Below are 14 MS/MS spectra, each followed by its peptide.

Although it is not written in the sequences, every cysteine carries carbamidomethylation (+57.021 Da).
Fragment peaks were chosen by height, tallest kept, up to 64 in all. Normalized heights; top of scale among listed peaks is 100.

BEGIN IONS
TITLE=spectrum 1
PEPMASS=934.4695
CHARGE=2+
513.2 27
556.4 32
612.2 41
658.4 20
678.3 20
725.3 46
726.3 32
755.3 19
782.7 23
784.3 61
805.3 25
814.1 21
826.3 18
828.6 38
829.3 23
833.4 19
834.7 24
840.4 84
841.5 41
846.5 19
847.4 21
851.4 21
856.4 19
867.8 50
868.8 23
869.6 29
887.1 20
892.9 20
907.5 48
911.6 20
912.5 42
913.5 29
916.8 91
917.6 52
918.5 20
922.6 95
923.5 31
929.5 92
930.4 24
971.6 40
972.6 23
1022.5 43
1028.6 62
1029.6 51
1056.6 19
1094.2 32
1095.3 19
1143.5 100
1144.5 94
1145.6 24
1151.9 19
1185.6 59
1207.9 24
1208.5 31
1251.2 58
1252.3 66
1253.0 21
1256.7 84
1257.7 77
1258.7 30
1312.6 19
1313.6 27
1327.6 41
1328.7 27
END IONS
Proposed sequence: YVDYALDVPLYFAYR (confidence 0.90)
Cleavages seen: 6 of 14
Assignments: 1143.5 [y9]; 929.5 [y7]; 840.4 [b7]; 1256.7 [y10]; 1257.7 [y10 13C]; 1028.6 [y8]; 1029.6 [y8 13C]; 725.3 [b6]; 612.2 [b5]; 841.5 [b7 13C]; 1327.6 [y11]; 556.4 [y4]; 1328.7 [y11 13C]; 513.2 [a4]; 930.4 [y7 13C]; 1312.6 [b11]

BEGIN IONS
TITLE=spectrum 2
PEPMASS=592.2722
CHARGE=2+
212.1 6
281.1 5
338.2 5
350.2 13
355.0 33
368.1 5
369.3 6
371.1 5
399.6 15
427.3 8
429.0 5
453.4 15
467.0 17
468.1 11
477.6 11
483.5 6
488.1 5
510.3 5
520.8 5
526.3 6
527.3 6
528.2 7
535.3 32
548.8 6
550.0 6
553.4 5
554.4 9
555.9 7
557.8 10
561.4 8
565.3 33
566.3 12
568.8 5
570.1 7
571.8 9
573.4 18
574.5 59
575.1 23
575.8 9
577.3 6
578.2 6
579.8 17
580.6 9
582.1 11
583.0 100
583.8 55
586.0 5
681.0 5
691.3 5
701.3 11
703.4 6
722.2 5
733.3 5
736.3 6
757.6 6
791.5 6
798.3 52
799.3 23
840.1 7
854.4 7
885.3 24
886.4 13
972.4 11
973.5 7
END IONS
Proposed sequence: NPSSPEAYYR (confidence 0.99)
Cleavages seen: 6 of 9
Assignments: 583.0 [p-H2O^2]; 798.3 [y6]; 535.3 [y9^2]; 885.3 [y7]; 799.3 [y6 13C]; 399.6 [y6^2]; 886.4 [y7 13C]; 972.4 [y8]; 701.3 [y5]; 973.5 [y8 13C]; 369.3 [b4-NH3]; 212.1 [b2]; 281.1 [b3-H2O]; 368.1 [b4-H2O]; 338.2 [y2]

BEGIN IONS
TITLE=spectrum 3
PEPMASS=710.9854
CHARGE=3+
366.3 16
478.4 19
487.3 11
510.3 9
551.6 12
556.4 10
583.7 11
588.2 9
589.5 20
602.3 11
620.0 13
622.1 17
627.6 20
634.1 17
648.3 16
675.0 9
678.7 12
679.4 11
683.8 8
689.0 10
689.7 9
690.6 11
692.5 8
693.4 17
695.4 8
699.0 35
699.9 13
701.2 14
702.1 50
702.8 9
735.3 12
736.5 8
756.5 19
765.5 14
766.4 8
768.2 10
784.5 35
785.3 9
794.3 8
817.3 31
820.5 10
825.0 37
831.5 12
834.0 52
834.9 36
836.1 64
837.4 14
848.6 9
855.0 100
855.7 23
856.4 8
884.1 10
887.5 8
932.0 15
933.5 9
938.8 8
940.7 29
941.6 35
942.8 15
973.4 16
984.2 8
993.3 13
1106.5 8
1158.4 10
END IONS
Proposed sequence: SYDVHVYFFHTDEENTK (confidence 0.99)
Cleavages seen: 8 of 16
Assignments: 836.1 [y7]; 834.0 [y13^2]; 825.0 [y13-H2O^2]; 699.0 [b11^2]; 589.5 [y14^3]; 756.5 [b12^2 or y12-H2O^2]; 634.1 [y10^2]; 366.3 [b3]; 648.3 [b10^2]; 973.4 [y8]; 765.5 [y12^2]; 701.2 [b6]; 735.3 [y6]; 602.3 [b5]; 487.3 [y8^2]; 1158.4 [b9]; 556.4 [y13^3]; 736.5 [y6 13C]

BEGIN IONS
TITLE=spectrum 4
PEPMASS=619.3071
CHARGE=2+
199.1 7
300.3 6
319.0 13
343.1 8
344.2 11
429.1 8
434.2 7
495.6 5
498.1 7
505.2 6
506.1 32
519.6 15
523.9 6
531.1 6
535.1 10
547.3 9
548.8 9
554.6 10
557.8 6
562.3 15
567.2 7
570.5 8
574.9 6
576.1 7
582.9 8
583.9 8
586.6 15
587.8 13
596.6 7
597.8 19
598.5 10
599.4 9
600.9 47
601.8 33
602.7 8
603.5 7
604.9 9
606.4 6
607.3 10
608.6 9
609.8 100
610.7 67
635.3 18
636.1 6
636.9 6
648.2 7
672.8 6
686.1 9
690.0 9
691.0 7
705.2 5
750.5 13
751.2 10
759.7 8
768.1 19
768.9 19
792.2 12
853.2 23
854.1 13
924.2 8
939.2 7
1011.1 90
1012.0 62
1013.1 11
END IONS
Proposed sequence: ILSAYQNADDK (confidence 0.99)
Cleavages seen: 5 of 10
Assignments: 609.8 [p-H2O^2]; 1011.1 [y9]; 1012.0 [y9 13C]; 506.1 [y9^2]; 853.2 [y7]; 562.3 [y5]; 854.1 [y7 13C]; 690.0 [y6]; 924.2 [y8]; 648.2 [a6]; 199.1 [a2]

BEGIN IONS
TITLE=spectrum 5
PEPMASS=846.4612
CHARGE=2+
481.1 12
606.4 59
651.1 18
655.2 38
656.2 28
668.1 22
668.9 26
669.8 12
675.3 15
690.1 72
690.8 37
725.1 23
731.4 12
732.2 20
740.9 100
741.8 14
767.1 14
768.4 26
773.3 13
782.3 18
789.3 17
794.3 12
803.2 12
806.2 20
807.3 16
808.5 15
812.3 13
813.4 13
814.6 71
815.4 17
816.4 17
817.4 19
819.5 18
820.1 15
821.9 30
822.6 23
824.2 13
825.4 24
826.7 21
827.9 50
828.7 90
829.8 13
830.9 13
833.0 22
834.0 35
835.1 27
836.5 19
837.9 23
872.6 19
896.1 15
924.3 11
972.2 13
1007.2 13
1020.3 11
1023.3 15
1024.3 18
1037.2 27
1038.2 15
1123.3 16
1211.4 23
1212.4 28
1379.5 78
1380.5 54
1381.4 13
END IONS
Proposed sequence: NPTPAPM(ox)QALPLLQGK (confidence 0.90)
Cleavages seen: 7 of 15
Assignments: 740.9 [y14^2]; 1379.5 [y13]; 690.1 [y13^2]; 606.4 [y11^2]; 1380.5 [y13 13C]; 655.2 [y6]; 1037.2 [b10]; 768.4 [y7]; 725.1 [b7]; 1211.4 [y11]; 789.3 [y15^2]; 1038.2 [b10 13C]; 481.1 [b5]; 1020.3 [b10-NH3]; 924.3 [b9]

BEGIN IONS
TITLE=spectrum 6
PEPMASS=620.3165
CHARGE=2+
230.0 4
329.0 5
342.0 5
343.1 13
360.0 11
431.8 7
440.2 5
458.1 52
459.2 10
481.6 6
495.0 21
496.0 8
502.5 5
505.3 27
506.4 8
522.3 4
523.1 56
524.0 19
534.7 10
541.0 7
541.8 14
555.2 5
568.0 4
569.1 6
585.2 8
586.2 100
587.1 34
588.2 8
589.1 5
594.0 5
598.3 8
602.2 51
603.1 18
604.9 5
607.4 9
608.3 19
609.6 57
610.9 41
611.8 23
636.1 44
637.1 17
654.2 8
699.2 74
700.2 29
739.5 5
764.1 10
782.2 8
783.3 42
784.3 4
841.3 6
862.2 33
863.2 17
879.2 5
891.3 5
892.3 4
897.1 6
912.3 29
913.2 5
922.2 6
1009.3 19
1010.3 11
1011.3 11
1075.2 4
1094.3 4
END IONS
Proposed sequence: ETFYIQDPVK (confidence 0.99)
Cleavages seen: 6 of 9
Assignments: 586.2 [y5]; 699.2 [y6]; 523.1 [b4-H2O]; 458.1 [y4]; 636.1 [b5-H2O]; 587.1 [y5 13C]; 862.2 [y7]; 700.2 [y6 13C]; 505.3 [y8^2]; 524.0 [b4-H2O 13C]; 1009.3 [y8]; 863.2 [y7 13C]; 637.1 [b5-H2O 13C]; 343.1 [y3]; 1010.3 [y8 13C]; 360.0 [b3-H2O]; 459.2 [y4 13C]; 764.1 [b6-H2O]; 654.2 [b5]; 782.2 [b6]; 431.8 [y7^2]; 541.0 [b4]; 569.1 [y5-NH3]; 879.2 [b7-H2O]; 440.2 [y4-H2O]

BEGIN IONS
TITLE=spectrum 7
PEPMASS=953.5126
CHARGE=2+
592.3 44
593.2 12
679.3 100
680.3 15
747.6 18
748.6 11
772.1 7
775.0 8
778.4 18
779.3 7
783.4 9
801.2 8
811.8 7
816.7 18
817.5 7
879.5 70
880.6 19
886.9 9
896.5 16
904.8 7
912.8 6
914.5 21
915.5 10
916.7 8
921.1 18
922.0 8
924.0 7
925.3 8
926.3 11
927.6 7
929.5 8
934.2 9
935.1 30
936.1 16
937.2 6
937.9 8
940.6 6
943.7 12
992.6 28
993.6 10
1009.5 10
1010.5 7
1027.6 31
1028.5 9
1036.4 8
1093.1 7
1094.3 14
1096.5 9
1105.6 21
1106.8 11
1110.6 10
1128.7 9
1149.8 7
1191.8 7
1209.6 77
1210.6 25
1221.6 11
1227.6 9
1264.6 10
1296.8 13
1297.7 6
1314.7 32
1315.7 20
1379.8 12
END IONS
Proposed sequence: AAITESDILITVSPNYAK (confidence 0.90)
Cleavages seen: 6 of 17
Assignments: 679.3 [y6]; 1209.6 [b12-H2O]; 879.5 [y8]; 592.3 [y5]; 1314.7 [b13]; 1027.6 [b10]; 992.6 [y9]; 1210.6 [b12-H2O 13C]; 914.5 [b9]; 1105.6 [y10]; 880.6 [y8 13C]; 778.4 [y7]; 896.5 [b9-H2O]; 680.3 [y6 13C]; 593.2 [y5 13C]; 1106.8 [y10 13C]; 1110.6 [b11-H2O]; 1009.5 [b10-H2O]; 915.5 [b9 13C]; 993.6 [y9 13C]; 1128.7 [b11]; 1227.6 [b12]; 1028.5 [b10 13C]; 783.4 [b8-H2O]; 801.2 [b8]; 779.3 [y7 13C]; 1010.5 [b10-H2O 13C]

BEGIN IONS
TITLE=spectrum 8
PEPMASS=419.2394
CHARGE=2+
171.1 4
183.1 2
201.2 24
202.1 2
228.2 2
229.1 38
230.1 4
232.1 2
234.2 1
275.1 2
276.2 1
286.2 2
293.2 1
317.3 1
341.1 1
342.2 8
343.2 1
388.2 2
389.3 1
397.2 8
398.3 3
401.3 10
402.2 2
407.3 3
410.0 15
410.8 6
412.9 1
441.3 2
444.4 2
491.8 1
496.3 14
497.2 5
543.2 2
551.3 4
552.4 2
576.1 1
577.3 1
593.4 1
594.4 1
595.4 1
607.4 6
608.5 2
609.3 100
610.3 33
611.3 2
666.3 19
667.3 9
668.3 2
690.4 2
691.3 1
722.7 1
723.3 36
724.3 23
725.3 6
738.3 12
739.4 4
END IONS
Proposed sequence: VELVYSK (confidence 0.99)
Cleavages seen: 4 of 6
Assignments: 609.3 [y5]; 229.1 [b2]; 610.3 [y5 13C]; 201.2 [a2]; 496.3 [y4]; 738.3 [y6]; 342.2 [b3]; 397.2 [y3]; 497.2 [y4 13C]; 739.4 [y6 13C]; 441.3 [b4]

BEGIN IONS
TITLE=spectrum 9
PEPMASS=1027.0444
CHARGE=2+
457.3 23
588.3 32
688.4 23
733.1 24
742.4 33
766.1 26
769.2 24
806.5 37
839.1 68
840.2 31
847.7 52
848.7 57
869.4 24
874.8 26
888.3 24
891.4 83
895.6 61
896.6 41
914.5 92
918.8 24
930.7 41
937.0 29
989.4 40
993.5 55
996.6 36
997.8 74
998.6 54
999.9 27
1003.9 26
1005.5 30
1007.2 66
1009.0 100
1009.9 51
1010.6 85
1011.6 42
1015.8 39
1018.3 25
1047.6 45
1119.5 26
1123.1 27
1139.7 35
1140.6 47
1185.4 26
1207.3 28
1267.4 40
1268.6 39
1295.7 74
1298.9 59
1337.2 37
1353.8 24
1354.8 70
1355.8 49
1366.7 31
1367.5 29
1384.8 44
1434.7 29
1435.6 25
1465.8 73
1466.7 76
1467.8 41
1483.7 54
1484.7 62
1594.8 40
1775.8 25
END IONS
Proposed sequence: LITEIESQEDHAVQTVLK (confidence 0.99)
Cleavages seen: 9 of 17
Assignments: 914.5 [b8]; 1010.6 [y9]; 1295.7 [b11]; 1465.8 [b13]; 1354.8 [y12]; 1484.7 [y13 13C]; 895.6 [y8]; 1483.7 [y13]; 1355.8 [y12 13C]; 1140.6 [b10-H2O]; 1011.6 [y9 13C]; 896.6 [y8 13C]; 1139.7 [y10]; 742.4 [y13^2]; 588.3 [y5]; 1366.7 [b12]; 1018.3 [p-H2O^2]; 457.3 [b4]

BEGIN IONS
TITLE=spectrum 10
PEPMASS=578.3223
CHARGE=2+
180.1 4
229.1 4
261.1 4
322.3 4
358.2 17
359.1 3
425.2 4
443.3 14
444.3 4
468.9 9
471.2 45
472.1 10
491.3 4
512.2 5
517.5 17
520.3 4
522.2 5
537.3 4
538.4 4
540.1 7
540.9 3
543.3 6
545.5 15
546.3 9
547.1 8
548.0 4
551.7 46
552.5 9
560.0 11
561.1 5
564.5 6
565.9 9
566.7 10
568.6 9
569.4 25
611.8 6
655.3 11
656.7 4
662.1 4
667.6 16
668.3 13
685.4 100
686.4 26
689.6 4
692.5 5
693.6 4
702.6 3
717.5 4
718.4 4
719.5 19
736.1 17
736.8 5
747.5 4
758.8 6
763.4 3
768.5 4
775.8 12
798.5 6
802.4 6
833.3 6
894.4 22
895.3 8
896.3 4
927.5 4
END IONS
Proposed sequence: LDEIPVSNIR (confidence 0.99)
Cleavages seen: 3 of 9
Assignments: 685.4 [y6]; 471.2 [b4]; 686.4 [y6 13C]; 569.4 [p-H2O^2]; 358.2 [b3]; 443.3 [a4]; 668.3 [y6-NH3]; 472.1 [b4 13C]; 798.5 [y7]; 229.1 [b2]; 927.5 [y8]; 359.1 [b3 13C]

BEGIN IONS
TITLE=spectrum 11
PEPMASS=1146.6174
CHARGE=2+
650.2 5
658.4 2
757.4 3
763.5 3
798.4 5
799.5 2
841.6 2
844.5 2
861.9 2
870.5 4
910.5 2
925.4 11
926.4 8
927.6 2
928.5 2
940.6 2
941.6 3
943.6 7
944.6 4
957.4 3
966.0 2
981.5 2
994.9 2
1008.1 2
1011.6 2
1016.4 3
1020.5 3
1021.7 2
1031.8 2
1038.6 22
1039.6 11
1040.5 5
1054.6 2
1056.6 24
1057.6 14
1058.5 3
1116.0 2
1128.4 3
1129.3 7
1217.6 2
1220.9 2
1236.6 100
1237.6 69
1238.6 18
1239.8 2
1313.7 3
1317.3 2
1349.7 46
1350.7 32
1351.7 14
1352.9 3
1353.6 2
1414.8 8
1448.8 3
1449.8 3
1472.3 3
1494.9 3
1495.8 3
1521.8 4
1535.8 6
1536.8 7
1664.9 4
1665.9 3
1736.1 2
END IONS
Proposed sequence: VWTLQESVLPQNVYFLVEK (confidence 0.90)
Cleavages seen: 7 of 18
Assignments: 1236.6 [y10]; 1237.6 [y10 13C]; 1349.7 [y11]; 1350.7 [y11 13C]; 1056.6 [b9]; 1038.6 [b9-H2O]; 1057.6 [b9 13C]; 925.4 [b8-H2O]; 1039.6 [b9-H2O 13C]; 1536.8 [y13 13C]; 943.6 [b8]; 1535.8 [y13]; 798.4 [y6]; 944.6 [b8 13C]; 1664.9 [y14]; 1449.8 [y12 13C]; 757.4 [b6]; 1448.8 [y12]; 1665.9 [y14 13C]; 1495.8 [b13 13C]; 1494.9 [b13]; 1011.6 [y8]; 844.5 [b7]; 799.5 [y6 13C]

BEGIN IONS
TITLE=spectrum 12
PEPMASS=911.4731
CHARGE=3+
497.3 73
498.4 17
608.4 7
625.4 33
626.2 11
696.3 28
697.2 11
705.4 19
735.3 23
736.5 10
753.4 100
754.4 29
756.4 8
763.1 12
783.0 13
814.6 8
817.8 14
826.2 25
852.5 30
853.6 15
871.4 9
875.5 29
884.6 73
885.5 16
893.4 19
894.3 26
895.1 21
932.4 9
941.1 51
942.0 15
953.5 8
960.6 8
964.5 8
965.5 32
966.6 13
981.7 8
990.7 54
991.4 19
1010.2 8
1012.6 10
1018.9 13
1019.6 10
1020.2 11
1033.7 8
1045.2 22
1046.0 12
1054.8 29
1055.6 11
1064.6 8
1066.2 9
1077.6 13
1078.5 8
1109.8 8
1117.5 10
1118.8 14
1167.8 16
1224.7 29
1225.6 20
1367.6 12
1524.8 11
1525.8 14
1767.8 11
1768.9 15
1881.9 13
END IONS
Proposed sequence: FPYDLVGTALFGDGASGVIVGAQPQPR (confidence 0.99)
Cleavages seen: 13 of 26
Assignments: 753.4 [y7]; 884.6 [b18^2]; 497.3 [y4]; 990.7 [b20^2]; 941.1 [b19^2]; 625.4 [y5]; 965.5 [y9]; 852.5 [y8]; 1224.7 [b11]; 754.4 [y7 13C]; 1054.8 [b22^2]; 875.5 [b18-H2O^2 or b8-H2O]; 696.3 [y6]; 735.3 [b6]; 1225.6 [b11 13C]; 893.4 [b8]; 498.4 [y4 13C]; 853.6 [y8 13C]; 1768.9 [y18]; 1118.8 [b23^2]; 1018.9 [b21^2]; 1077.6 [b10]; 966.6 [y9 13C]; 763.1 [b15^2]; 626.2 [y5 13C]; 1524.8 [b15]; 1767.8 [b18]; 697.2 [y6 13C]; 736.5 [b6 13C]; 1064.6 [y10]; 1109.8 [b23-H2O^2]; 1078.5 [b10 13C]; 1010.2 [b21-H2O^2]; 964.5 [b9]; 981.7 [b20-H2O^2]

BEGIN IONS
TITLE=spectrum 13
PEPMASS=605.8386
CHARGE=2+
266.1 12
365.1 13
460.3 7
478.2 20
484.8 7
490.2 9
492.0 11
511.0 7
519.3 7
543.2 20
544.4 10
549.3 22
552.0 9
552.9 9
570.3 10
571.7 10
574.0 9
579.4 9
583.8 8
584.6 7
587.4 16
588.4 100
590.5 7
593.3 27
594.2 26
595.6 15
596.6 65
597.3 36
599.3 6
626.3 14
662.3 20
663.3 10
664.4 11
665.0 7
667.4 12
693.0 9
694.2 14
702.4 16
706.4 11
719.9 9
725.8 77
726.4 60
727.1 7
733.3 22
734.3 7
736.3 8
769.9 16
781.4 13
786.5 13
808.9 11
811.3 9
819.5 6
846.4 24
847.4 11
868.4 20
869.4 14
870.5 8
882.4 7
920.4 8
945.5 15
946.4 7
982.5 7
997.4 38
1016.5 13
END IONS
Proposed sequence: GHAVLAPFTAAR (confidence 0.90)
Cleavages seen: 5 of 11
Assignments: 596.6 [p-H2O^2]; 846.4 [y8]; 733.3 [y7]; 549.3 [b6]; 478.2 [b5]; 662.3 [y6]; 945.5 [y9]; 365.1 [b4]; 1016.5 [y10]; 266.1 [b3]; 847.4 [y8 13C]; 663.3 [y6 13C]; 734.3 [y7 13C]; 460.3 [b5-H2O]; 946.4 [y9 13C]

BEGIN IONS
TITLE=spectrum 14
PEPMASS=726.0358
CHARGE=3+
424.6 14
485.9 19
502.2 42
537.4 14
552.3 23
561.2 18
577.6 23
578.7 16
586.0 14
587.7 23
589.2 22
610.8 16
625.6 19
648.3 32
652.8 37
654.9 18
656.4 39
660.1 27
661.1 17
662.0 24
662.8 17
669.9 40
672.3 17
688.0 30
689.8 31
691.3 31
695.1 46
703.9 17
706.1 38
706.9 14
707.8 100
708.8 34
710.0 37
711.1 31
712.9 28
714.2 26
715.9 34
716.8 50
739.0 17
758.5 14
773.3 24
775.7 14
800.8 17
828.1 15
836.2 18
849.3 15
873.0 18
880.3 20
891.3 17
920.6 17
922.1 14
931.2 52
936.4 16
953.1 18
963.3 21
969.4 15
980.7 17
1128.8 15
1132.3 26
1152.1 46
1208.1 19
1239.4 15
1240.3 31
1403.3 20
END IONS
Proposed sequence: EWFGSVSALDDPVLQNIASK (confidence 0.90)
Cleavages seen: 8 of 19
Assignments: 931.2 [y18^2]; 706.1 [b6]; 652.8 [b12^2]; 660.1 [y6]; 773.3 [y7]; 880.3 [b16^2]; 836.2 [a8]; 936.4 [b17^2]; 969.4 [y9]; 706.9 [b6 13C]

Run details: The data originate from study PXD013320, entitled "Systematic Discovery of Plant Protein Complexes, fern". Taxonomy: Ceratopteris richardii. Protein cleavage by trypsin. What were the spectra measured on? Orbitrap Fusion. Expect fragment mass errors of up to 0.5 m/z.